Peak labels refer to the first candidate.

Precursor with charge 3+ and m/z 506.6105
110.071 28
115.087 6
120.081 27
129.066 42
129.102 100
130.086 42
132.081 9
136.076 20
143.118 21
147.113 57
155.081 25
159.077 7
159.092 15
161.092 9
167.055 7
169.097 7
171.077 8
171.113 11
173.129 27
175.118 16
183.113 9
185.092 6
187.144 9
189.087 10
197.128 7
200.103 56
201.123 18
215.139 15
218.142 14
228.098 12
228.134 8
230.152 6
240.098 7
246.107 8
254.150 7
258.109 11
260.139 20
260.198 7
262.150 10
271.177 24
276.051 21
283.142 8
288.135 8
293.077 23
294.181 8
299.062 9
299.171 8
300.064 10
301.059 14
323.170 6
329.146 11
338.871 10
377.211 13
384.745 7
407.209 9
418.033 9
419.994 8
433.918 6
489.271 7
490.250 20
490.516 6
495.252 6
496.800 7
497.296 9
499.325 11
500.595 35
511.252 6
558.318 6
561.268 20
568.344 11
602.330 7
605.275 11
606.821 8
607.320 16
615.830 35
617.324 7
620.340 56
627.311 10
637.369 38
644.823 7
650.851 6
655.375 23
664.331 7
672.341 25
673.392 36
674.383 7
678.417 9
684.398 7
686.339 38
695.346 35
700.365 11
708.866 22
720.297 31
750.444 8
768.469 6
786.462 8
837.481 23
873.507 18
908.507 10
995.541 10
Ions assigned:
  147.11 y1
  499.33 y5
  673.39 y7
  873.51 y9
  129.07 b2
  200.10 b3
  299.17 b4
  129.10 y1-18
  130.09 y1-17
  201.12 y2-17
  568.34 y6-18
  655.38 y7-18
  768.47 y8-18
  650.85 y14-18(2+)
  627.31 b8-18
  271.18 a4
  228.10 SSA-18 internal
  228.13 GAV internal
  246.11 SSA internal
Proposed sequence: AGAVTSSASLSSPALAK (secure, 99%)
Mods: none; Monoisotopic mass: 1516.8097 Da; Mass error: -0.0 ppm; Share of listed intensity explained: 31%; Order not fixed by the main ion series: A1-G2, T5-A8, S9-L10, P13-A16

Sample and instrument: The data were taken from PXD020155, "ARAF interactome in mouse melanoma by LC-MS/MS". Sample from Mus musculus. Sample details: strain: NRAS-mutated mouse melanoma cells; material: cultured melanoma cells; medium: HAM F-12 with 10% fetal bovine serum; extract: anti-ARAF immunoprecipitation, on-bead tryptic digest. The proteins underwent trypsin digestion. Run on Q Exactive HF-X, fragmented with HCD.